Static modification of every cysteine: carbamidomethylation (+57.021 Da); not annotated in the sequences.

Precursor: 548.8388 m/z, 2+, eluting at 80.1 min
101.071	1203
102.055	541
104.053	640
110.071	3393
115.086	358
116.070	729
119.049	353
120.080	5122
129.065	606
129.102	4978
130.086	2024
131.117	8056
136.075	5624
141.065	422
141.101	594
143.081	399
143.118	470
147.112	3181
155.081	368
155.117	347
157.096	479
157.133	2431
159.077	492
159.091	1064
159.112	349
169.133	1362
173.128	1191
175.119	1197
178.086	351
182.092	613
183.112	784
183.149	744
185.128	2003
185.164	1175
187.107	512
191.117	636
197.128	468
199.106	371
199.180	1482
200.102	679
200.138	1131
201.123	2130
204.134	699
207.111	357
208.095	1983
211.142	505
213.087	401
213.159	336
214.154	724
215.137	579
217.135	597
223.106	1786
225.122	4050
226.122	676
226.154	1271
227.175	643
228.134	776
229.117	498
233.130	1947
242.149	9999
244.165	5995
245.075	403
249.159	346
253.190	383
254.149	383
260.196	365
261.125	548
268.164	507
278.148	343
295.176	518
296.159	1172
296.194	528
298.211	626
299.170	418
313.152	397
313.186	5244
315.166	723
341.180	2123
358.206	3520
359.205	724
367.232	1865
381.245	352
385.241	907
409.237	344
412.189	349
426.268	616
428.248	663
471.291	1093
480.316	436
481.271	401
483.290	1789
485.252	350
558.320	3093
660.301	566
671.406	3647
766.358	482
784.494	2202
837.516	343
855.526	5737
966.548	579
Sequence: LQALLSINPK - 0.99
Modified residues: none; Monoisotopic mass: 1095.6652 Da; Error: -2.0 ppm; Backbone bonds with an ion: 8 of 9; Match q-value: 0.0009; Neutral mass: 1095.663 Da; Order taken from the database: L1-Q2
Explained peaks:
242.149,b2
244.165,y2
855.526,y8
313.186,b3
129.102,y1-18
225.122,b2-17
671.406,y6
358.206,y3
147.112,y1
558.320,y5
157.133,int(AL-28)
784.494,y7
201.123,int(LS)
341.180,y3-17
130.086,y1-17
185.128,int(AL)
483.290,y9-18^2+
199.180,int(LL-28)
226.154,y2-18
101.071,imm Q
173.128,int(LS-28)
296.159,b3-17
200.138,int(IN-28)
471.291,y4
385.241,int(ALLS)
183.112,int(LS-18)
228.134,int(IN)
214.154,a2
315.166,int(SIN)
200.102,int(QA)
428.248,int(LSIN)
227.175,int(LL)
298.211,int(ALL)
426.268,b4
295.176,b3-18
837.516,y8-18

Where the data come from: Proteins were subjected to digestion with trypsin. The instrument in this experiment was Q Exactive; ions were fragmented by HCD.